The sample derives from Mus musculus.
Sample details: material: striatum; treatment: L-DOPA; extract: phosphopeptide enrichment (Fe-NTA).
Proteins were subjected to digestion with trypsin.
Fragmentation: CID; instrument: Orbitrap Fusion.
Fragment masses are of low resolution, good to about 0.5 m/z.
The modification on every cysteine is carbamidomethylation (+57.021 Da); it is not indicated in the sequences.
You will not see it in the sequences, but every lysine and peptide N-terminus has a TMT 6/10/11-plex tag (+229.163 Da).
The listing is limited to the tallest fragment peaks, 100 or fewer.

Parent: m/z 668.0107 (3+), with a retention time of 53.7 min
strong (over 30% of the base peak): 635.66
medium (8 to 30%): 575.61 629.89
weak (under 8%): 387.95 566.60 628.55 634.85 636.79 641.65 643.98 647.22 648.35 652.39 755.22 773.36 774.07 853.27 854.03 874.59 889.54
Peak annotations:
- y7^2, 575.61
- prec-98^3, 635.66
Proposed peptides: {"GRS[Phospho]QDYPDRLEK": 0.85}
Modified residues: phosphorylation on S3
Formula: C77[13C]8H139N22[15N]2O29P
Monoisotopic mass: 2001.0086 Da
Share of listed intensity explained: 73%
Bond coverage: 1 of 11
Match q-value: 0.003
Protein: Regulating synaptic membrane exocytosis protein 1 (Rims1, Q99NE5)
Protein positions: 344-355
Protein's organism: Mus musculus
Measured neutral mass: 2001.010 Da
Residues the ladder does not order: G1-D5, Y6-K12